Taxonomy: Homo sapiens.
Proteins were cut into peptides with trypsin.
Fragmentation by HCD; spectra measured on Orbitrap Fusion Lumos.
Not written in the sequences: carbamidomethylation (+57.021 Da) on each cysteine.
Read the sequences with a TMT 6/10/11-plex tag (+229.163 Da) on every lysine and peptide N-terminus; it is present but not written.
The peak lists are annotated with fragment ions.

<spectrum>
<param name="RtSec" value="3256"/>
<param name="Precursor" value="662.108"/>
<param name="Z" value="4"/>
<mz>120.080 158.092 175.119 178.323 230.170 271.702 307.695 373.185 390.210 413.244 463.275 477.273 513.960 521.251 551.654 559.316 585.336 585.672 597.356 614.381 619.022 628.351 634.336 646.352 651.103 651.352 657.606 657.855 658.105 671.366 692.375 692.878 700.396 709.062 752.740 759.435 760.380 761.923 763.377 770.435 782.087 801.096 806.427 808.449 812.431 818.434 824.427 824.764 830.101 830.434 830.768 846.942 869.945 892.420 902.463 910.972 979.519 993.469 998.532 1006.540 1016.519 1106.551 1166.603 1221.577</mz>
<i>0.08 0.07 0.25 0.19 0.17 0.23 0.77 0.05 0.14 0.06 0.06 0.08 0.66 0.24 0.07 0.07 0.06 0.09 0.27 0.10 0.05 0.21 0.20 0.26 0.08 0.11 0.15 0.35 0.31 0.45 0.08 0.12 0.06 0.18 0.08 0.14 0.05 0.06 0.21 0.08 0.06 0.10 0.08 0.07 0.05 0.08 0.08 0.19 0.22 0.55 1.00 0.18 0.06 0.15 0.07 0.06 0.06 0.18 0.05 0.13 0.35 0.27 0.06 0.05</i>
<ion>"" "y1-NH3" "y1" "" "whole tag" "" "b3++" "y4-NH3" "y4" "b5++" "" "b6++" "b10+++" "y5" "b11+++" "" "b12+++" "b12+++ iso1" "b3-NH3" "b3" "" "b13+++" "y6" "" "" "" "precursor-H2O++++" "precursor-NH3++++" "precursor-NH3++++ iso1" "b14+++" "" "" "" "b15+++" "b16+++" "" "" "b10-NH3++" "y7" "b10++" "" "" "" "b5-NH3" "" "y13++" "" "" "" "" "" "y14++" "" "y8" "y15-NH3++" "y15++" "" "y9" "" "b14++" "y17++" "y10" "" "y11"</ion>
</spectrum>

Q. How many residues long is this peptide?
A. 20 residues in total.

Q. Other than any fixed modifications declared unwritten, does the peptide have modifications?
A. None to report.

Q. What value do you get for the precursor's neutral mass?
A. With 1.00728 as the proton mass, (m/z − 1.00728) × 4 = 2644.403 Da.

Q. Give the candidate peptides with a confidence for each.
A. {"IRDPNQGGKDITEEIMSGAR": "almost certain"}

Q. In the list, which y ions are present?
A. y1, y4, y5, y6, y7, y8, y9, y10, y11, y13, y14, y15 and y17.

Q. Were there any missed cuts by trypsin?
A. 2 altogether: after R2 and K9.

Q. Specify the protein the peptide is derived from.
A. Eukaryotic translation initiation factor 4 gamma 1 (EIF4G1, Q04637), residues 182 to 201.

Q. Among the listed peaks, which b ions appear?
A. b3, b5, b6, b10, b11, b12, b13, b14, b15 and b16.